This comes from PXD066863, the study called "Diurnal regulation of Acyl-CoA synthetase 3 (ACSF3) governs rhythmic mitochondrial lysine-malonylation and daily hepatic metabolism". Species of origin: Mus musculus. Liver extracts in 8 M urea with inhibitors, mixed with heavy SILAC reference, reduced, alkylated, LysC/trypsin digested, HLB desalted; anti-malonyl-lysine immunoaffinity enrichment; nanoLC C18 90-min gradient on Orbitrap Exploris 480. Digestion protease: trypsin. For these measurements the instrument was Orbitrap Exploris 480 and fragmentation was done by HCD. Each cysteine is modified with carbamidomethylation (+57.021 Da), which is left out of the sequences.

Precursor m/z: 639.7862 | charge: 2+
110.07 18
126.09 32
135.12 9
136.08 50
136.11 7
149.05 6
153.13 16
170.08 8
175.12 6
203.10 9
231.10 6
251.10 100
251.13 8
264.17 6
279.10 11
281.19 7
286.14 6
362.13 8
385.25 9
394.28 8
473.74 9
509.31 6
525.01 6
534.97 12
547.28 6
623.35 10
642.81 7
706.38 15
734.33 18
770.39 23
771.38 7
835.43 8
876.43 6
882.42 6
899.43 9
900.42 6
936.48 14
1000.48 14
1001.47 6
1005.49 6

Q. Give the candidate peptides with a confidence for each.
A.
1. DYTEM(ox)NDLQK(+6) | 99%

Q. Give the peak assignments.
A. 135.12 (y1-H2O), 136.08 (imm(Y)), 136.11 (y1-NH3), 153.13 (y1), 203.10 (TE-CO internal), 231.10 (TE internal), 251.10 (a2), 264.17 (y2-NH3), 279.10 (b2), 281.19 (y2), 362.13 (b3-H2O), 394.28 (y3), 509.31 (y4), 623.35 (y5), 706.38 (y6-CH4SO), 770.39 (y6), 899.43 (y7), 936.48 (y8-CH4SO), 1000.48 (y8)